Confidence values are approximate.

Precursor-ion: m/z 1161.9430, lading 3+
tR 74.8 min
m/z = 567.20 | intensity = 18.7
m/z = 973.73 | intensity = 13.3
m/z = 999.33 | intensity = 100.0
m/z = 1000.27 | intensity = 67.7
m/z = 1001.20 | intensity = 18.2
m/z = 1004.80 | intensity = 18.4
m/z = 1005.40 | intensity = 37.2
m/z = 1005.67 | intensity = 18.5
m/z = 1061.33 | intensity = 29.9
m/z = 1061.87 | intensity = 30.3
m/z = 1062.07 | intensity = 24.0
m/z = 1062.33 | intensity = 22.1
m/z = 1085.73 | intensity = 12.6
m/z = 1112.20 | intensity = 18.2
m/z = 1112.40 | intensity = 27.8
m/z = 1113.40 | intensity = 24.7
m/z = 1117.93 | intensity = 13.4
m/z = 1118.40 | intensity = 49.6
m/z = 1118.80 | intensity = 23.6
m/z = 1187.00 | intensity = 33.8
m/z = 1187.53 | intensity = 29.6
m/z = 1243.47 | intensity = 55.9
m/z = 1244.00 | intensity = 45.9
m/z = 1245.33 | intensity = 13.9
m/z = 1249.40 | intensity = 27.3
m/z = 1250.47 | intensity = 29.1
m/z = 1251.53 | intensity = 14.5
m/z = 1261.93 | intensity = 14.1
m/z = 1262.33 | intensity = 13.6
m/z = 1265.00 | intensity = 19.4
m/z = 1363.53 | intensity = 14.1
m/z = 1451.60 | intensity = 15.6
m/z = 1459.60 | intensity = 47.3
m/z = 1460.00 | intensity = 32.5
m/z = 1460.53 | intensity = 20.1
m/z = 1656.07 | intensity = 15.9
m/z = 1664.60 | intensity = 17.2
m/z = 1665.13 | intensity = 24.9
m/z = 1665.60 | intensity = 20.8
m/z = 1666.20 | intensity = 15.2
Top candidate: (tmtpro)-FN(deam)K(tmtpro)EQQNAFYEILHLPNLNEEQR
ID confidence: 50%
Not ruled out: (tmtpro)-FNK(tmtpro)EQQN(deam)AFYEILHLPNLNEEQR, probability 5%; (tmtpro)-FNK(tmtpro)EQ(deam)QNAFYEILHLPNLNEEQR, probability 5%; (tmtpro)-FNK(tmtpro)EQQ(deam)NAFYEILHLPNLNEEQR, probability 5%
Precursor neutral mass: 3482.807 Da
Peak assignments (best match): 999.33 = y8, 1000.27 = y8 M+1, 1243.47 = y20^2+ or b15^2+, 1118.40 = b13^2+, 1459.60 = y21^2+, 1005.40 = b11^2+, 1187.00 = b14^2+, 1061.87 = b12^2+, 1112.40 = y9, 1249.40 = y10, 1113.40 = y9 M+1, 567.20 = b2

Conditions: Source species: Homo sapiens. Conditions of this sample: material: pluripotent stem cell chromatin; extract: anti-PCGF3+5 chromatin immunoprecipitation (RIME). Protein digestion was performed with trypsin. Instrument: Orbitrap Fusion Lumos (fragmentation by CID). Low-resolution MS/MS; allow 0.5 m/z on fragment masses.